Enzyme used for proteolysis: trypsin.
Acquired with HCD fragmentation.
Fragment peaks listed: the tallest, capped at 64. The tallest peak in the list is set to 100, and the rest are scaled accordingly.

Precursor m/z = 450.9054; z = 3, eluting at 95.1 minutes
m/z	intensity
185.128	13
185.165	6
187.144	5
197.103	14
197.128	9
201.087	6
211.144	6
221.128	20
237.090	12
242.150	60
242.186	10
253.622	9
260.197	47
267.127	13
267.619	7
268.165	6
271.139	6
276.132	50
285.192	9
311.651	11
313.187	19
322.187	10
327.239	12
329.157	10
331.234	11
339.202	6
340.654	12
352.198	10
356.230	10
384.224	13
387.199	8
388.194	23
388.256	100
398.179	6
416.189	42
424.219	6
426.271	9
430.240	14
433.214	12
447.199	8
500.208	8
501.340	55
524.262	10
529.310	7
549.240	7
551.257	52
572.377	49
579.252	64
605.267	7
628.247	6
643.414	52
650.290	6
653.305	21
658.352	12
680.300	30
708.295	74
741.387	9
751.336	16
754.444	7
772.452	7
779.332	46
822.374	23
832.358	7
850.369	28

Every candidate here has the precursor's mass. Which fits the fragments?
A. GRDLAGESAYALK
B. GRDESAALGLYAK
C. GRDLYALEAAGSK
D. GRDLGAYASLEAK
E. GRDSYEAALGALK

Pick E, GRDSYEAALGALK. A count of matched b and y ions gives 3 for A, 1 for B, 1 for C, 1 for D and 13 for E.

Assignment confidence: 99%
Peak annotations:
| m/z | ion |
|---|---|
| 260.197 | y2 |
| 331.234 | y3 |
| 388.256 | y4 |
| 501.340 | y5 |
| 572.377 | y6 |
| 643.414 | y7 |
| 772.452 | y8 |
| 329.157 | b3 |
| 416.189 | b4 |
| 579.252 | b5 |
| 708.295 | b6 |
| 779.332 | b7 |
| 850.369 | b8 |
| 242.186 | y2-H2O |
| 754.444 | y8-H2O |
| 197.103 | b2-NH3 |
| 398.179 | b4-H2O |
| 832.358 | b8-H2O |
| 388.194 | a4 |
| 551.257 | a5 |
| 680.300 | a6 |
| 751.336 | a7 |
| 822.374 | a8 |
| 185.128 | int AL |
| 201.087 | int EA |
| 242.150 | int ALG |
| 313.187 | int AALG |